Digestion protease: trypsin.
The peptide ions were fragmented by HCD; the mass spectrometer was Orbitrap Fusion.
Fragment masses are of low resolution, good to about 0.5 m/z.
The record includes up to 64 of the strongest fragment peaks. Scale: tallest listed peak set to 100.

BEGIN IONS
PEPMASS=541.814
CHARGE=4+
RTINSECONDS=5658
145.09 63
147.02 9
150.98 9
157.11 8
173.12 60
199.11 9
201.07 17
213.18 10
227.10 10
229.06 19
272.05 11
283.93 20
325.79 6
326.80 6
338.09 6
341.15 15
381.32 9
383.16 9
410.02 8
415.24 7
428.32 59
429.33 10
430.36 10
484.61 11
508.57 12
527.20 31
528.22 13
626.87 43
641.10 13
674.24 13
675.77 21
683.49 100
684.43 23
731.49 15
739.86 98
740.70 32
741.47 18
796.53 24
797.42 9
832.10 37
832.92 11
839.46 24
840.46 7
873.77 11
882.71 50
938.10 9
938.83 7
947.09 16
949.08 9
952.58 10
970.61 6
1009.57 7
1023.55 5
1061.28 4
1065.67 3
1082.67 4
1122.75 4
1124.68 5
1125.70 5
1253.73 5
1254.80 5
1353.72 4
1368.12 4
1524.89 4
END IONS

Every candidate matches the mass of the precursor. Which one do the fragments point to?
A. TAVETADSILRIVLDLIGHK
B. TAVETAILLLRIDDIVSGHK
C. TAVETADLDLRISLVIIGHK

Answer: B, TAVETAILLLRIDDIVSGHK.

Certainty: 99%
Identified fragments: 145.09 is a_2, 147.02 is y_1, 173.12 is b_2, 201.07 is b_4^2, 272.05 is b_3, 283.93 is y_2, 341.15 is y_3, 383.16 is b_4-H2O, 428.32 is y_4, 429.33 is y_4 13C, 527.20 is y_5, 528.22 is y_5 13C, 626.87 is y_11^2, 683.49 is y_12^2, 739.86 is y_13^2, 796.53 is y_14^2, 832.10 is y_15^2, 882.71 is y_16^2, 938.10 is y_17-H2O^2, 947.09 is y_17^2, 1009.57 is b_19^2, 1524.89 is b_14